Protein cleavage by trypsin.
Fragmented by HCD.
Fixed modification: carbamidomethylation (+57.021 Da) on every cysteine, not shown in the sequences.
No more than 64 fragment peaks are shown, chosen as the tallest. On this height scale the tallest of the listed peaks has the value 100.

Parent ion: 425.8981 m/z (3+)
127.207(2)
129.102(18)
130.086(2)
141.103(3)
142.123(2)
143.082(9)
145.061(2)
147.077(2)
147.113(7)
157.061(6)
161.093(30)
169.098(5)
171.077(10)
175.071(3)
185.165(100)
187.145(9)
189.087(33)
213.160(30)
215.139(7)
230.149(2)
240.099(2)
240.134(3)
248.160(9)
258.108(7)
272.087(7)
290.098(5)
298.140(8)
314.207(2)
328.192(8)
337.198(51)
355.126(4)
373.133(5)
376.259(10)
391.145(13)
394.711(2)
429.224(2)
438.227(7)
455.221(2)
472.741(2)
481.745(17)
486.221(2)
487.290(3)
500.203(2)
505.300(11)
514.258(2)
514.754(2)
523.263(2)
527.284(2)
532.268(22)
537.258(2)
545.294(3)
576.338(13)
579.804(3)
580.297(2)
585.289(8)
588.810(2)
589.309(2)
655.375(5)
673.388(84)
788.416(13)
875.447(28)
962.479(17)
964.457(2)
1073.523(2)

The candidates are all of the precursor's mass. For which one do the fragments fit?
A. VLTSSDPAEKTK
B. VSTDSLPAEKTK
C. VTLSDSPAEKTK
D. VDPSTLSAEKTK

Answer: A (VLTSSDPAEKTK).

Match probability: 0.99
Assignments: 185.165 a2 | 673.388 y6 | 337.198 y6(2+) | 189.087 int TS | 213.160 b2 | 161.093 int TS-CO | 875.447 y8 | 532.268 y10(2+) | 129.102 y1-H2O | 481.745 y9(2+) | 962.479 y9 | 788.416 y7 | 576.338 y5 | 391.145 int TSSD | 505.300 y4 | 171.077 int TS-H2O | 376.259 y3 | 187.145 int LT-CO | 248.160 y2 | 328.192 y6-H2O(2+) | 298.140 int PAE | 585.289 b6-H2O | 147.113 y1 | 215.139 int LT | 272.087 int SSD-H2O | 438.227 y8(2+) | 157.061 int SS-H2O | 655.375 y6-H2O | 169.098 int PA | 290.098 int SSD | 579.804 y11-H2O(2+) | 175.071 int SS | 141.103 int PA-CO | 487.290 y4-H2O | 130.086 y1-NH3 | 589.309 y11(2+)+i | 588.810 y11(2+) | 527.284 int PAEKT | 429.224 y8-H2O(2+) | 230.149 y2-H2O | 314.207 b3 | 472.741 y9-H2O(2+) | 394.711 y7(2+) | 523.263 y10-H2O(2+) | 580.297 y11-NH3(2+) | 147.077 int SS-CO